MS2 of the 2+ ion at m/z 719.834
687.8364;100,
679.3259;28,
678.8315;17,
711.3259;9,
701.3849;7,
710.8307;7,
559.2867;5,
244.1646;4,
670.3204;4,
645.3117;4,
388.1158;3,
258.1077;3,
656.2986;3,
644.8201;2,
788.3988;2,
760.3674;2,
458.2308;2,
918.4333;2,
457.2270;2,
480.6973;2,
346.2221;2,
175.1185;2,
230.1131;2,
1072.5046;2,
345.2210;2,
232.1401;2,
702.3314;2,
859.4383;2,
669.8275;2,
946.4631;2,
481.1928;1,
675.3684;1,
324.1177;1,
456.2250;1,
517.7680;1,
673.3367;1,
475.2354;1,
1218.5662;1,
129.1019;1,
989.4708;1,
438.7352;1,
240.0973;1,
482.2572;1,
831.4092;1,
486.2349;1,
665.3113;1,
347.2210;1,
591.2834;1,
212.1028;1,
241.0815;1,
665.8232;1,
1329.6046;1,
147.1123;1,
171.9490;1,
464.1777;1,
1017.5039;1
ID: QEM[+15.9949]ASASSSQR[+28.0313]GR 50%
Neutral mass: 1437.653 Da
Peak identities:
y1: 175.1185
a2: 230.1131
y2: 232.1401
b2-H2O: 240.0973
b2-NH3: 241.0815
b2: 258.1077
b3-NH3: 388.1158
y8++: 438.7352
y10++: 517.7680
y11-CH4SO++: 559.2867
y11++: 591.2834
precursor-CH4SO++: 687.8364
precursor-H2O++: 710.8307
precursor-NH3++: 711.3259
y7-NH3: 788.3988
y8-NH3: 859.4383
y9-NH3: 946.4631
y10-NH3: 1017.5039

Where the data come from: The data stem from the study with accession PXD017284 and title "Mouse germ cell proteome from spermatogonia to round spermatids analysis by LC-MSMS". The sample was prepared from Mus musculus. Recorded for this sample: material: male germ cells; fraction: fraction 1. Peptides were generated by digestion with trypsin. Fragment spectra were generated by HCD and measured on Q Exactive HF.